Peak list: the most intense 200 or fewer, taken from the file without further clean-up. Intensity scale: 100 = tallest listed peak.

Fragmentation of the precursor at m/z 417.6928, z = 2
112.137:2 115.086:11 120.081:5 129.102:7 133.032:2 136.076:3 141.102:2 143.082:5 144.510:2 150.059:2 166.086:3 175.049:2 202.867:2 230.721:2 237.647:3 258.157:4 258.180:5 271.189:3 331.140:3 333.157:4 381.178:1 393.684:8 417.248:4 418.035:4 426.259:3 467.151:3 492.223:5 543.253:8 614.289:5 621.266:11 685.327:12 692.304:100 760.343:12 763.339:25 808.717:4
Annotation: [(150.06, "y1 +M"), (492.22, "y4 +RGE"), (621.27, "y5 +E"), (692.30, "y6 +A"), (763.34, "y7 +A"), (143.08, "b2 +AA"), (685.33, "b7"), (115.09, "a2")]
Putative peptide: AAAERGEM (99%)
Mods: none
Chemical formula: C32H55N11O13S
Mass error: +1.1 ppm
Source protein: AT-rich interactive domain-containing protein 1A (ARID1A, O14497)
Measured neutral mass: 833.371 Da
Stretches of unproven order: R5-E7

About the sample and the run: The sample was taken from Homo sapiens. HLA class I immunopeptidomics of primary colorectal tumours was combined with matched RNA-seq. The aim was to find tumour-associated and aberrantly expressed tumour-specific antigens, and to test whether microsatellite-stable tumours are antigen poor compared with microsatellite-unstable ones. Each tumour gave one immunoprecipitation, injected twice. The peptides were analyzed without enzymatic digestion. The instrument was Orbitrap Ascend.